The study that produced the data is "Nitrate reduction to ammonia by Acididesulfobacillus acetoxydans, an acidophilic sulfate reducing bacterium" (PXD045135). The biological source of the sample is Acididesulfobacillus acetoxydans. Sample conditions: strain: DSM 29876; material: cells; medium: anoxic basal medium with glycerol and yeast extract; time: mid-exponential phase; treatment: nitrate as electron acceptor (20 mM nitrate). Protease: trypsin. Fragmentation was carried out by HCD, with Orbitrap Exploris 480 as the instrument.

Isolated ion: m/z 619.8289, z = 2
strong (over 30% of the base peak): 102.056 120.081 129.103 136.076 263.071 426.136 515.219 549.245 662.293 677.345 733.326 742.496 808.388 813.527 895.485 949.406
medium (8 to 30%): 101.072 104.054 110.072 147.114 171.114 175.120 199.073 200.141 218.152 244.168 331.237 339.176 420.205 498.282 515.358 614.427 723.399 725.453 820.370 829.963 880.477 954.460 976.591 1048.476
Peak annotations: 147.114: y_1 +K, 218.152: y_2 +A, 331.237: y_3 +L, 515.358: y_5 +LA, 614.427: y_6 +V, 742.496: y_7 +Q, 813.527: y_8 +A, 976.591: y_9 +Y, 263.071: b_2 +M[Oxidation]D, 426.136: b_3 +Y, 129.103: y_1-H2O, 200.141: y_2-H2O, 725.453: y_7-NH3, 199.073: b_2-CH4SO, 820.370: b_7-NH3, 101.072: immonium Q, 104.054: immonium M, 136.076: immonium Y
Sequence: M[Oxidation]DYAQVLALAK
Certainty: 99%
Other contenders: n/a
Elemental formula: C55H91N13O17S; Theoretical neutral mass: 1237.6377 Da; Intensity explained: 47%; Cleavages seen: 8 of 10; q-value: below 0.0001; Source protein: M20/DapE protein YgeY (DEACI_0290, A0A8S0W5B2); Location: 1-11; Organism: Acididesulfobacillus acetoxydans; Measured neutral mass: 1237.643 Da; Order taken from the database: M1-D2, L7-A8
Probably mixed in: RQDDFASEVMKEMNR [z=3] - 175.120: y_1, 420.205: y_3, 549.245: y_4, 662.293: b_5, 677.345: y_5, 733.326: b_6, 808.388: y_6, 949.406: b_8, 1048.476: b_9